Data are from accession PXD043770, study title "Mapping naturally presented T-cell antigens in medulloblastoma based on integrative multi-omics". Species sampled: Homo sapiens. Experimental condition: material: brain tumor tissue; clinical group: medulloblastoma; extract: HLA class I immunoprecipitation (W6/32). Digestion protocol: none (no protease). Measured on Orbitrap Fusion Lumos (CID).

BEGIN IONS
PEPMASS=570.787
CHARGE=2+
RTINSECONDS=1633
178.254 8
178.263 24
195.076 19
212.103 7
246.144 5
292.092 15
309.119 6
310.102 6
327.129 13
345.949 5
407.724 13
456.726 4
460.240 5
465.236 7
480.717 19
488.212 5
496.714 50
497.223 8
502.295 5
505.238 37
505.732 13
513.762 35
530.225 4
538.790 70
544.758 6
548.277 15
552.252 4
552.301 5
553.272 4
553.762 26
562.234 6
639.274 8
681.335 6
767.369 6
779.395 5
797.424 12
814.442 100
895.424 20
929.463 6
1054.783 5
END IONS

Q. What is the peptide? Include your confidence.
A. NPDPSQKQNL
Probability: 0.99

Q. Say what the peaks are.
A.
814.442  y7
505.238  b9(2+)
513.762  y9(2+)
895.424  b8
195.076  b2-NH3
407.724  y7(2+)
327.129  b3
797.424  y7-NH3
639.274  b6
212.103  b2
465.236  y8(2+)
767.369  b7
310.102  b3-NH3
309.119  b3-H2O
929.463  y8
246.144  y2
502.295  y4
456.726  y8-NH3(2+)

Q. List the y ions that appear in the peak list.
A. y2, y4, y7, y8 and y9.

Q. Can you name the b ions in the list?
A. b2, b3, b6, b7, b8 and b9.

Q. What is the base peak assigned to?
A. Ion: y7. m/z: 814.442. Corresponds to the last 7 residues (PSQKQNL), charge 1+.

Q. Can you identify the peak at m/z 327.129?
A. Assignment for m/z 327.129: b3, i.e. the first 3 residues (NPD), charge 1+.